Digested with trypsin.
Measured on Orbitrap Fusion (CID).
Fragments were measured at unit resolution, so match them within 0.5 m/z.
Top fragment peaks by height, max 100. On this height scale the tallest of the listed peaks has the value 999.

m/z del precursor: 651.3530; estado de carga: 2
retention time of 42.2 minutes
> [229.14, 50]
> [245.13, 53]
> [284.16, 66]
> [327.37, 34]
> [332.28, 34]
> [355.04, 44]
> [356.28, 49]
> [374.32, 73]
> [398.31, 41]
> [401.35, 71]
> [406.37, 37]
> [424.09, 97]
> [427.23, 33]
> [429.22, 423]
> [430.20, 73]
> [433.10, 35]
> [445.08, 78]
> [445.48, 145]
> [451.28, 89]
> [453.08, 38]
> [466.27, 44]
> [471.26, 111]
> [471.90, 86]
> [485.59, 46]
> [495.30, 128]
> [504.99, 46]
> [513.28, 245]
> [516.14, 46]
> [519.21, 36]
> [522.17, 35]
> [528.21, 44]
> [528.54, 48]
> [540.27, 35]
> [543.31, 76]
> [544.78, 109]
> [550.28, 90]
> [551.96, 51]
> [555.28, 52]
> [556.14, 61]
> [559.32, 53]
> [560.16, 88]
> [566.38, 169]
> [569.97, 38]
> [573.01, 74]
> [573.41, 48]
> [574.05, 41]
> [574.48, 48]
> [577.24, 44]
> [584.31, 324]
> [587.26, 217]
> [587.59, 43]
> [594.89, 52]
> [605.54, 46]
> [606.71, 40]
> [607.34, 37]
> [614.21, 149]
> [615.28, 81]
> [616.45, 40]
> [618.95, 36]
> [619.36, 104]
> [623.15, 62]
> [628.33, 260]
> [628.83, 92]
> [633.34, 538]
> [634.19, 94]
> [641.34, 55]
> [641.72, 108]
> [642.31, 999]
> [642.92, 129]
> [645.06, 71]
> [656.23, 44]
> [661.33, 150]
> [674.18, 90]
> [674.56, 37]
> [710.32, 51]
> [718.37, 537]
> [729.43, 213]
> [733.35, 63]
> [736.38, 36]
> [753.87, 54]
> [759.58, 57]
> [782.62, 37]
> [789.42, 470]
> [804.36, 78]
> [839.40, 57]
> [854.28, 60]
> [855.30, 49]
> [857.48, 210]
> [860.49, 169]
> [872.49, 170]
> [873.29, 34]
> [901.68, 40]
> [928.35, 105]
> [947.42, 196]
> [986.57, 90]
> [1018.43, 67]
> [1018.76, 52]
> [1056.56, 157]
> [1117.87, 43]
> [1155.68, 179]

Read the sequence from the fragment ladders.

The precursor's neutral mass is 1300.691 Da, given m/z 651.3530 and charge 2+.

y ions: C-terminus first, starting mass water plus a proton (19.018):
y(n) 374.32: +355.30 = an open gap
y(n) 661.33: +287.01 = possibly M + R, or T + W (order not shown)
y(n) 718.37: +57.04 = G
y(n) 789.42: +71.05 = A
y(n) 860.49: +71.07 = A
y(n) 947.42: +86.93 = S
y(n) 1018.43: +71.01 = A
Spacing between the final y ion and MH+: 283.27 = possibly P + W (order not shown)

b ladder (N-terminus first), start = proton (1.007):
b(n) 284.16: +283.15 = possibly P + W (order not shown)
b(n) 513.28: +229.12 = possibly D + N, or K/Q + T (order not shown)
b(n) 584.31: +71.03 = A
b(n) 641.34: +57.03 = G
b(n) 857.48: +216.14 = possibly D + T, or E + S (order not shown)
b(n) 928.35: +70.87 = A
b(n) 1056.56: +128.21 = K/Q
b(n) 1155.68: +99.12 = V
Beyond the last b ion, up to the whole peptide (MH+, less water): 128.01 = K/Q

Sequence with mass gaps: [gap 283.15]ASAAG[gap 216.14]A(K/Q)V(K/Q).

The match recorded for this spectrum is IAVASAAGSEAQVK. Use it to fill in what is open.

283.15 = IAV (calculated 283.190)
216.14 = SE (calculated 216.075)
The whole peptide comes to 1300.699 Da, against 1300.691 measured.

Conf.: high
Peak assignments: [(374.32, "y3"), (661.33, "y6"), (718.37, "y7"), (789.42, "y8"), (860.49, "y9"), (947.42, "y10"), (1018.43, "y11"), (284.16, "b3"), (513.28, "b6"), (584.31, "b7"), (641.34, "b8"), (857.48, "b10"), (928.35, "b11"), (1056.56, "b12"), (1155.68, "b13"), (229.14, "y2-NH3"), (356.28, "y3-H2O"), (495.30, "b6-H2O"), (566.38, "b7-H2O"), (710.32, "b9-H2O"), (839.40, "b10-H2O"), (642.31, "prec-H2O^2+")]